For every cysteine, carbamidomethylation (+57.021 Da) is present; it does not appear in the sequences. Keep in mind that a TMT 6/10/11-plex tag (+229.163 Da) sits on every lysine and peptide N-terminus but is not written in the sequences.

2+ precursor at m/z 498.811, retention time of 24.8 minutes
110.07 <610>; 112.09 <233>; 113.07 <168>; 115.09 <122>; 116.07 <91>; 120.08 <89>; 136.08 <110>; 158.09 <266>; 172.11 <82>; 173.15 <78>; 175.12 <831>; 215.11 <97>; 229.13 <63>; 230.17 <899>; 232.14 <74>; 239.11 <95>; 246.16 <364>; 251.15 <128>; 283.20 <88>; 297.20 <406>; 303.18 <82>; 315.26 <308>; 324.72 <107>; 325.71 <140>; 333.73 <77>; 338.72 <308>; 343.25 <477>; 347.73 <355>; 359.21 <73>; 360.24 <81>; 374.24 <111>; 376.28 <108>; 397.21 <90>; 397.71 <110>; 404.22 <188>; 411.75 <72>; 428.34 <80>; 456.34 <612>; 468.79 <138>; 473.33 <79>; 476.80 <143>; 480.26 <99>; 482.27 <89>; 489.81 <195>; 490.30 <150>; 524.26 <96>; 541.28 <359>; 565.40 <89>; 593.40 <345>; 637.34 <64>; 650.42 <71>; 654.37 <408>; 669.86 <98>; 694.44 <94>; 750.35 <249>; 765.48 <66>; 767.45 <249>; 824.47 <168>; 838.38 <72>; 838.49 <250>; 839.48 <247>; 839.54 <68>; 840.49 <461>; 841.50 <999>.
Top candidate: LLHTAGR [99%]
PTMs: only the fixed ones; Formula: C41[13C]4H78N13[15N]O11; Matched intensity: 56%; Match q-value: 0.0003; Residues whose order the peaks leave open: none
Peak identities: 175.12 -> y1+; 232.14 -> y2+; 303.18 -> y3+; 404.22 -> y4+; 541.28 -> y5+; 654.37 -> y6+; 343.25 -> b1+; 456.34 -> b2+; 593.40 -> b3+; 694.44 -> b4+; 347.73 -> b4++; 765.48 -> b5+; 411.75 -> b6++; 158.09 -> y1-NH3+; 215.11 -> y2-NH3+; 524.26 -> y5-NH3+; 637.34 -> y6-NH3+; 338.72 -> b4-H2O++; 374.24 -> b5-H2O++; 315.26 -> a1+; 428.34 -> a2+; 565.40 -> a3+; 489.81 -> parent-H2O++; 490.30 -> parent-NH3++; 239.11 -> HT internal; 251.15 -> LH internal; 110.07 -> imm. H; 112.09 -> imm. R-NH3; 230.17 -> cleaved tag

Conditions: The sample analysed here came from Mus musculus. Recorded for this sample: strain: C57BL/6N; sex: male and female mixed in TMT set. Proteins were cut into peptides with trypsin. Instrument: Orbitrap Exploris 240 (fragmentation by HCD).